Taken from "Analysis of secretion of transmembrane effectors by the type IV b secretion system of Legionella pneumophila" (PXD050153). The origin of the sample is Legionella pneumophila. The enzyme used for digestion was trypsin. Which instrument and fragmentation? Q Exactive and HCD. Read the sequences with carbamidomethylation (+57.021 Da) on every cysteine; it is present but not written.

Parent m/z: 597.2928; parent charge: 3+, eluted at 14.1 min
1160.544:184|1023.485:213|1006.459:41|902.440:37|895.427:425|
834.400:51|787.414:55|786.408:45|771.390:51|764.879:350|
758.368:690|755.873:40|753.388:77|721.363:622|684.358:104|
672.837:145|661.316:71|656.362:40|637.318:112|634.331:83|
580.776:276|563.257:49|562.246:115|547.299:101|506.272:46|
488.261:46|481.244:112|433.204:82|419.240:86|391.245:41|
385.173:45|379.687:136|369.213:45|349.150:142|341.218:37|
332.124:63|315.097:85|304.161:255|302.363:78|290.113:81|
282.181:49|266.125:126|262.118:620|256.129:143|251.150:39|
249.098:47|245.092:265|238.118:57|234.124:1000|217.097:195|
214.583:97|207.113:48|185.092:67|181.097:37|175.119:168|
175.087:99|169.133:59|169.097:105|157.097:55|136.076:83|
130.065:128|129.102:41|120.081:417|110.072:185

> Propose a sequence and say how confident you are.
NFSPAIHQHPVEEER (near certain, 99%)

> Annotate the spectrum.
{"175.119": "y1", "304.161": "y2", "433.204": "y3", "562.246": "y4", "661.316": "y5", "758.368": "y6", "379.687": "y6 2+", "1023.485": "y8", "1160.544": "y9", "580.776": "y9 2+", "637.318": "y10 2+", "672.837": "y11 2+", "721.363": "y12 2+", "481.244": "y12 3+", "764.879": "y13 2+", "262.118": "b2", "349.150": "b3", "1006.459": "y8-NH3", "755.873": "y13-H2O 2+", "245.092": "b2-NH3", "332.124": "b3-NH3", "234.124": "a2", "157.097": "internal-SP-CO", "169.097": "internal-PA", "185.092": "internal-SP", "238.118": "internal-SPA-H2O", "251.150": "internal-IH", "256.129": "internal-SPA", "266.125": "internal-HQ", "282.181": "internal-PAI", "369.213": "internal-SPAI", "419.240": "internal-PAIH", "547.299": "internal-PAIHQ", "684.358": "internal-PAIHQH", "110.072": "Imm-H", "120.081": "Imm-F"}